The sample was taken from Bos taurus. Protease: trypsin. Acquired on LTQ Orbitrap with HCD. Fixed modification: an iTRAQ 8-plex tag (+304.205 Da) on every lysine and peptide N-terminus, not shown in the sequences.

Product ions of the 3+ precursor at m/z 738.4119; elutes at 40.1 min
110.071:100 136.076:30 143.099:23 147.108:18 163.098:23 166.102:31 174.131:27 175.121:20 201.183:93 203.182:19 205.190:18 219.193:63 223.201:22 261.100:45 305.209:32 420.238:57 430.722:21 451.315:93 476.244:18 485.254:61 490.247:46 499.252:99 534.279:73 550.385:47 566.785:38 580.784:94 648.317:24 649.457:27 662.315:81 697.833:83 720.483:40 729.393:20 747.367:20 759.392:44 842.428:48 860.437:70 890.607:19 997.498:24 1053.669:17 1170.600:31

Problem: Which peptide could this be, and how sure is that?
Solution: DNPQTHYYAVAVVK
Confidence: almost certain, 99%
Other possibilities: none close

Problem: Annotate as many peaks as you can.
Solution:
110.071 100 H immonium
136.076 30 Y immonium
143.099 23 ?
147.108 18 ?
163.098 23 ?
166.102 31 ?
174.131 27 ?
175.121 20 ?
201.183 93 ?
203.182 19 ?
205.190 18 ?
219.193 63 ?
223.201 22 ?
261.100 45 ?
305.209 32 tag ion
420.238 57 b1
430.722 21 ?
451.315 93 y1
476.244 18 ?
485.254 61 ?
490.247 46 b6-H2O 2+
499.252 99 b6 2+
534.279 73 b2
550.385 47 y2
566.785 38 ?
580.784 94 b7 2+
648.317 24 ?
649.457 27 y3
662.315 81 b8 2+
697.833 83 b9 2+
720.483 40 y4
729.393 20 ?
747.367 20 b10 2+
759.392 44 b4
842.428 48 b5-H2O
860.437 70 b5
890.607 19 ?
997.498 24 b6
1053.669 17 ?
1170.600 31 ?

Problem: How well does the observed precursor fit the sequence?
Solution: With a calculated m/z of 738.4107, the error comes to +1.7 ppm.